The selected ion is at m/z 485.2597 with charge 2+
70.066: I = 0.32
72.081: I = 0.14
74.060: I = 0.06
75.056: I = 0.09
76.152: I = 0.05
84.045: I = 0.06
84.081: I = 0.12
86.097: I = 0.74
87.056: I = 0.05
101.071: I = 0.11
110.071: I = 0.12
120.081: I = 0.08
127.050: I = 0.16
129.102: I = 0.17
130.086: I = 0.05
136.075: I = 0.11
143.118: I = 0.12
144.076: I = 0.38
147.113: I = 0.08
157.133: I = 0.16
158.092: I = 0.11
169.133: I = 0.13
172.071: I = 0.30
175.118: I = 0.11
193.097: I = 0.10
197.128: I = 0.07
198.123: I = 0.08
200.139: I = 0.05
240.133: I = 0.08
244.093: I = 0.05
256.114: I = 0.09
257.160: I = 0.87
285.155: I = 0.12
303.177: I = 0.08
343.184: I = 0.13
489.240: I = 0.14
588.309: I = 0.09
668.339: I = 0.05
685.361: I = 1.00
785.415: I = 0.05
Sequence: [+57.0215]-NLPVGEAGR
Assignment confidence: probable
Modified residues: carbamidomethylation on the N-terminus | Elemental formula: C40H68N14O14 | Bonds covered: 6 of 8 | Precursor neutral mass: 968.505 Da | Residues the ladder does not order: G5-E6, A7-G8
Fragment matches: 175.118 [y1], 303.177 [y3], 489.240 [y5], 588.309 [y6], 685.361 [y7], 343.184 [y7^2], 172.071 [b1], 285.155 [b2], 158.092 [y1-NH3], 668.339 [y7-NH3], 144.076 [a1], 257.160 [a2], 169.133 [internal PV-CO], 197.128 [internal PV], 70.066 [imm. P], 72.081 [imm. V], 84.045 [imm. E-H2O], 86.097 [imm. L/I], 87.056 [imm. N]

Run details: Sample details: material: liver. Protease used: trypsin. Dissociation method: HCD.